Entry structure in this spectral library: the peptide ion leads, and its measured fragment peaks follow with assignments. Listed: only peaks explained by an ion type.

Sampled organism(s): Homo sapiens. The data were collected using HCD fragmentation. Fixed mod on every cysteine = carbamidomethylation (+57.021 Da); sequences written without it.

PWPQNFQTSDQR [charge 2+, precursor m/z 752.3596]
  (120.0823,4) = imm. F
  (159.0930,12) = imm. W
  (175.1208,8) = y1
  (198.1262,3) = int(PQ-CO)
  (226.1205,18) = int(PQ)
  (243.1115,1) = int(QN)
  (244.0966,2) = int(DQ)
  (256.1467,52) = a2
  (284.1419,58) = b2
  (286.1527,1) = y2-NH3
  (303.1801,59) = y2
  (340.1645,7) = int(PQN)
  (487.2325,3) = y4-H2O
  (505.2449,6) = y4
  (553.2603,4) = y9-H2O(2+)
  (602.2824,10) = y10-NH3(2+)
  (606.2830,10) = y5
  (610.7918,45) = y10(2+)
  (615.2928,2) = int(PQNFQ)
  (703.8376,6) = y11(2+)
  (716.3473,2) = y6-H2O
  (717.3240,1) = y6-NH3
  (734.3445,10) = y6
  (881.4132,9) = y7
  (978.4283,2) = y8-NH3
  (995.4609,27) = y8
  (1123.5217,7) = y9
  (1203.5583,5) = y10-NH3
  (1220.5785,100) = y10
Reliability: 99%

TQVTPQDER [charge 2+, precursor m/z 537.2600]
  (173.1281,4) = int(VT-CO)
  (175.1187,8) = y1
  (183.1126,2) = int(VT-H2O)
  (201.1231,10) = int(VT)
  (202.1178,4) = a2
  (212.1028,7) = b2-H2O
  (213.0870,3) = b2-NH3
  (226.1184,2) = int(PQ)
  (230.1132,77) = b2
  (304.1609,36) = y2
  (311.1705,3) = b3-H2O
  (312.1529,3) = b3-NH3
  (322.6524,7) = y5(2+)
  (329.1814,15) = b3
  (341.1446,3) = int(PQD)
  (412.2162,3) = b4-H2O
  (419.1855,3) = y3
  (430.2280,5) = b4
  (477.7357,4) = y8-H2O(2+)
  (547.2462,2) = y4
  (627.2714,4) = y5-NH3
  (644.2986,74) = y5
  (745.3453,58) = y6
  (826.3983,5) = y7-H2O
  (844.4137,100) = y7
  (955.4448,5) = y8-NH3
Reliability: 90%

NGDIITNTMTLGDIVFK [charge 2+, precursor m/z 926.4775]
  (120.0809,28) = imm. F
  (129.1022,19) = y1-H2O
  (130.0864,9) = y1-NH3
  (147.1128,19) = y1
  (155.0452,8) = b2-NH3
  (172.0715,50) = b2
  (187.1441,14) = int(IT-CO)
  (197.1286,6) = int(IT-H2O)
  (199.1804,5) = int(II-CO)
  (201.1234,11) = int(DI-CO)
  (215.1387,14) = int(IT)
  (216.0980,5) = int(TN)
  (227.1755,5) = int(II)
  (229.1181,5) = int(DI)
  (270.0710,7) = b3-NH3
  (286.1392,9) = int(GDI)
  (287.0985,100) = b3
  (294.1812,18) = y2
  (372.1878,12) = a4
  (383.1545,11) = b4-NH3
  (393.2493,11) = y3
  (400.1825,51) = b4
  (485.2731,5) = a5
  (496.2401,5) = b5-NH3
  (506.3338,10) = y4
  (513.2643,7) = b5
  (621.3583,5) = y5
  (678.3825,20) = y6
  (791.4678,10) = y7
  (892.5156,17) = y8
  (1023.5494,16) = y9
  (1124.6012,15) = y10
  (1221.6168,5) = y11-NH3
  (1238.6503,18) = y11
  (1339.6942,50) = y12
  (1452.7781,25) = y13
Reliability: 99%

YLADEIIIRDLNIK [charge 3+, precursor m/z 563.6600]
  (129.1020,35) = y1-H2O
  (130.0863,8) = y1-NH3
  (136.0753,100) = imm. Y
  (147.1122,15) = y1
  (159.0762,2) = int(AD-CO)
  (187.0706,6) = int(AD)
  (245.0766,3) = int(DE)
  (249.1590,45) = a2
  (260.1951,4) = y2
  (277.1534,10) = b2
  (316.1124,7) = int(ADE)
  (358.1588,2) = int(DEI)
  (429.1962,7) = int(LADE)
  (487.3215,2) = y4
  (549.3549,2) = y9(2+)
  (613.8746,9) = y10(2+)
  (671.3849,5) = y11(2+)
  (706.9077,28) = y12(2+)
  (763.4482,8) = y13(2+)
  (871.5303,6) = y7
  (967.5809,2) = y8-NH3
  (984.6160,5) = y8
  (1097.7064,3) = y9
Reliability: 99%

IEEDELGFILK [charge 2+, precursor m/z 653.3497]
  (120.0811,16) = imm. F
  (129.1025,28) = y1-H2O
  (130.0865,8) = y1-NH3
  (143.1182,7) = int(LG-CO)
  (147.1129,18) = y1
  (171.1134,6) = int(LG)
  (215.1395,100) = a2
  (241.0822,24) = int(EE-H2O)
  (243.1343,67) = b2
  (245.0776,16) = int(ED)
  (259.0929,5) = int(EE)
  (260.1976,21) = y2
  (318.1799,16) = int(LGF)
  (344.1835,7) = a3
  (356.1132,15) = int(EED-H2O)
  (372.1780,19) = b3
  (373.2838,19) = y3
  (374.1206,5) = int(EED)
  (469.1926,5) = b4-H2O
  (487.2095,7) = b4
  (520.3524,5) = y4
  (577.3711,53) = y5
  (690.4554,21) = y6
  (786.3588,6) = b7
  (819.4967,19) = y7
  (933.4249,10) = b8
  (934.5414,31) = y8
  (1045.5479,8) = y9-H2O
  (1063.5717,92) = y9
  (1174.6021,8) = y10-H2O
  (1192.6136,32) = y10
Reliability: 99%